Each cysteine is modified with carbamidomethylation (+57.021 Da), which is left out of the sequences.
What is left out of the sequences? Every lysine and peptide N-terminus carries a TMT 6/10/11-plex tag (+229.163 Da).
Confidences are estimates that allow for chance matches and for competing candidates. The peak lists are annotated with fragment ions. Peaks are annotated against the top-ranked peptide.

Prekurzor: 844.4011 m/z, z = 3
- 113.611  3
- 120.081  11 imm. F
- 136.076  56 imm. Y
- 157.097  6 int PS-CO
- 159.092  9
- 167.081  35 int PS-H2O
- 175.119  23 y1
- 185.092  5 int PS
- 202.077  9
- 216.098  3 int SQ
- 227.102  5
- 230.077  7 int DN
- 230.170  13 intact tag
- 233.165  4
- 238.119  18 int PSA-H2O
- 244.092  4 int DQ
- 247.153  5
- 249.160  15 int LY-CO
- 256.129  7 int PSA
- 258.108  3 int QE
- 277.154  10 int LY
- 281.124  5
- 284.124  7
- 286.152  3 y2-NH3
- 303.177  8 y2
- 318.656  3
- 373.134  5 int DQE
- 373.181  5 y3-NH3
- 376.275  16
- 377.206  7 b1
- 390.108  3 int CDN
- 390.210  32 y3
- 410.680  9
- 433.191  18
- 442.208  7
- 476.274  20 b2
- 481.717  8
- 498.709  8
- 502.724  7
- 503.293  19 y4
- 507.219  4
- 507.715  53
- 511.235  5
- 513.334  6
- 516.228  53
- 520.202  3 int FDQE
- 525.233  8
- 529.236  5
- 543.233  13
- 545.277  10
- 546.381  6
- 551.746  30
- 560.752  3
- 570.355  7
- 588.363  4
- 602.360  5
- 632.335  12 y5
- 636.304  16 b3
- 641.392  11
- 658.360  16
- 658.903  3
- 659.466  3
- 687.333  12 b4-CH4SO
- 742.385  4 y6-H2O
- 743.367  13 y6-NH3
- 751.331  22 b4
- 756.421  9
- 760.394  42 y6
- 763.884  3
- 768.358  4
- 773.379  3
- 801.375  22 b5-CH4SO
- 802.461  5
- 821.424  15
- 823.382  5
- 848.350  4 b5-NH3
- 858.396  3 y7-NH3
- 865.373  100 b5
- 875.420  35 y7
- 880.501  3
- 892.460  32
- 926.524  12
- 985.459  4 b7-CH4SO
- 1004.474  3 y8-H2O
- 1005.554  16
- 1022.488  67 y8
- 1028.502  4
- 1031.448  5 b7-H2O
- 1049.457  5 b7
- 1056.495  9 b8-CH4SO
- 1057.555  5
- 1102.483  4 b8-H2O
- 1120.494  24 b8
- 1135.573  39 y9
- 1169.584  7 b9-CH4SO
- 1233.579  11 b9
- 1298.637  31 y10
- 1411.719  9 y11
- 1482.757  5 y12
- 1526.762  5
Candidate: M(+15.99)VCDNPSALYLFDQELSQR
Certainty: 90%
Formula: C106[13C]4H172N27[15N]O36S2
Calculated mass: 2530.2035 Da
Matched intensity: 63%
Cleavages seen: 17 of 18
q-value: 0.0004

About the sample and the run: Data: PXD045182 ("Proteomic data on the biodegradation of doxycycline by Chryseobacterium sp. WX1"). Organism(s): Chryseobacterium sp. P567. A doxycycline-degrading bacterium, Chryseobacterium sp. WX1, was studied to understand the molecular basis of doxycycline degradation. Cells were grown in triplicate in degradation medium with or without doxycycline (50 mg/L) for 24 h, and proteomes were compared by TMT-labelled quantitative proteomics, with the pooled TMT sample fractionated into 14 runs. Experimental condition: strain: WX1; material: cells; time: 24 h; medium: doxycycline degradation medium. Enzyme: trypsin. Which instrument and fragmentation? Orbitrap Exploris 480 and HCD.